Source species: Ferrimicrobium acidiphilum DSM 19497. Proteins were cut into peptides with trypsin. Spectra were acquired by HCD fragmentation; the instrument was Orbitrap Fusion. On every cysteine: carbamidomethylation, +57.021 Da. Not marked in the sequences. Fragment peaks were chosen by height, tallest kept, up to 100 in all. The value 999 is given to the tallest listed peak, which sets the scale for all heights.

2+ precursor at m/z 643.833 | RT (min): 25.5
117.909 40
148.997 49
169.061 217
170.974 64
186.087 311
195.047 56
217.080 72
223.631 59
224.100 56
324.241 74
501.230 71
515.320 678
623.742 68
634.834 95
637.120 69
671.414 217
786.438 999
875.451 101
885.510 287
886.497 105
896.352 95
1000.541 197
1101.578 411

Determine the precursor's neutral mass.
First m/z − 1.00728, then × 2: 1285.651 Da.

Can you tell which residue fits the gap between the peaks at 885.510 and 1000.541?
A residue mass of 115.027, that of aspartate (D), matches the observed gap of 115.031.

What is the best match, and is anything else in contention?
{"GQTDVN[+0.9840]GVPLGTK": "very high, 99%"}

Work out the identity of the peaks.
[(169.06, "b2-NH3+"), (186.09, "b2+"), (217.08, "int(TD)"), (501.23, "b5+"), (515.32, "y5+"), (634.83, "prec-H2O++"), (671.41, "y7+"), (786.44, "y8+"), (885.51, "y9+"), (1000.54, "y10+"), (1101.58, "y11+")]

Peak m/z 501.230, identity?
m/z 501.230 is assigned as b5+, that is, the first 5 residues (GQTDV), charge 1+.

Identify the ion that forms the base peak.
m/z 786.438 is y8+: the last 8 residues (NGVPLGTK), charge 1+.

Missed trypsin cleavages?
Missed sites: 0.